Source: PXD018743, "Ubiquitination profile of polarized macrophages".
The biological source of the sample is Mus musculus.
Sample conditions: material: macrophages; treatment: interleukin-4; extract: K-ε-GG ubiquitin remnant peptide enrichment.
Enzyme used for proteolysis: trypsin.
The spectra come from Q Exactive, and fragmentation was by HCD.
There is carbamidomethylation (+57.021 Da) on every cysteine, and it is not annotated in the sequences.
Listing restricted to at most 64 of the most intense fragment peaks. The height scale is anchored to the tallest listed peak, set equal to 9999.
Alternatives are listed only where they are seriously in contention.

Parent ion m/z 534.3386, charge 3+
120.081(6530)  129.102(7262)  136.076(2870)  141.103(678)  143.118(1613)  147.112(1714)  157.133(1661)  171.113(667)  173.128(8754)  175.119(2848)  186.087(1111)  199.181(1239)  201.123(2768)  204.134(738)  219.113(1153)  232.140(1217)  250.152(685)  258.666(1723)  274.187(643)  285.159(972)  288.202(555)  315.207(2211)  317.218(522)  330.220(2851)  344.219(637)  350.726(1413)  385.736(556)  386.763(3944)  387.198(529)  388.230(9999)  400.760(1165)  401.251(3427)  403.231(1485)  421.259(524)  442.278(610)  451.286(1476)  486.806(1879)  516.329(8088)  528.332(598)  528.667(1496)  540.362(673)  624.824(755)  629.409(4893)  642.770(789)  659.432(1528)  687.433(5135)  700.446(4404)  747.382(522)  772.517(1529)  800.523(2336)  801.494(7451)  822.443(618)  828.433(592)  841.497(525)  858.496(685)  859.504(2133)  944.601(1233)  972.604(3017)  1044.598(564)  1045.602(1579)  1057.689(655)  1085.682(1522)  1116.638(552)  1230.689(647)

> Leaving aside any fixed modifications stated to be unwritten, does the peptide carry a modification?
None to report.

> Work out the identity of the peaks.
imm(F) (120.081), y1 (175.119), int. AF (219.113), y2 (232.140), y5-NH3²⁺ (250.152), y5²⁺ (258.666), y6²⁺ (315.207), b6²⁺ (344.219), y7²⁺ (350.726), y4 (388.230), b7²⁺ (400.760), y8²⁺ (401.251), int. IAFA (403.231), b8-H2O²⁺ (442.278), b8²⁺ (451.286), b9²⁺ (486.806), y5 (516.329), parent-H2O³⁺ (528.332), parent-NH3³⁺ (528.667), y6 (629.409), a6 (659.432), b6 (687.433), y7 (700.446), y8 (801.494), a9 (944.601), b9 (972.604), a10 (1057.689), b10 (1085.682)

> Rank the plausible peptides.
1. RKIAFAITAIKGVGR, probability 0.98

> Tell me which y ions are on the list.
y1, y2, y4, y5, y6, y7 and y8.